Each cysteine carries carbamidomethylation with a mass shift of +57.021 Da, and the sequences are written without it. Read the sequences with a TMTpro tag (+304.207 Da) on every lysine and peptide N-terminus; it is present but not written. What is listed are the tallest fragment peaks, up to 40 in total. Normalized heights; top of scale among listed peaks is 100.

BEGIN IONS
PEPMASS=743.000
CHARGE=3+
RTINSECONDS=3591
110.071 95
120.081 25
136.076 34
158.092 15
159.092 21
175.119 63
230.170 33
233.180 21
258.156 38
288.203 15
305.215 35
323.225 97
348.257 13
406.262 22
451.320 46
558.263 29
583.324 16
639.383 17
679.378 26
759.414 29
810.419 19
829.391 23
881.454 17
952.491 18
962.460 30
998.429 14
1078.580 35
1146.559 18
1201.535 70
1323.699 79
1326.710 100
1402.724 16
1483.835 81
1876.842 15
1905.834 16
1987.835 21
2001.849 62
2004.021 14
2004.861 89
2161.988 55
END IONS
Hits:
* FMYTDWADRDNGEM[+15.9949]R (prob. 90%)
Modified residues: oxidation on M14
Source protein: Neuroligin-2 (Nlgn2, Q62888)
Protein positions: 433-447
Organism: Rattus norvegicus
Observed mass: 2225.978 Da
Assigned peaks: {"175.12": "y1", "583.32": "b2", "962.46": "b5", "1905.83": "b13", "158.09": "y1-NH3", "258.16": "y2-CH4SO", "558.26": "y5-CH4SO", "829.39": "y7-CH4SO", "1201.54": "y10-CH4SO", "120.08": "imm F", "136.08": "imm Y", "159.09": "imm W", "305.22": "tag ion"}

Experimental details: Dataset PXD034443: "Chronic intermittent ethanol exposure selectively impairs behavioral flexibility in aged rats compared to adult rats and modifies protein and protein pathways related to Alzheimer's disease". Sampled organism(s): Rattus norvegicus. Recorded for this sample: material: hippocampus; time: aged (70 weeks old at start); tmt mix: ethanol gavage and water gavage rats; fraction: 1. Peptides were produced with trypsin as the protease. The measurements were made on Q Exactive HF.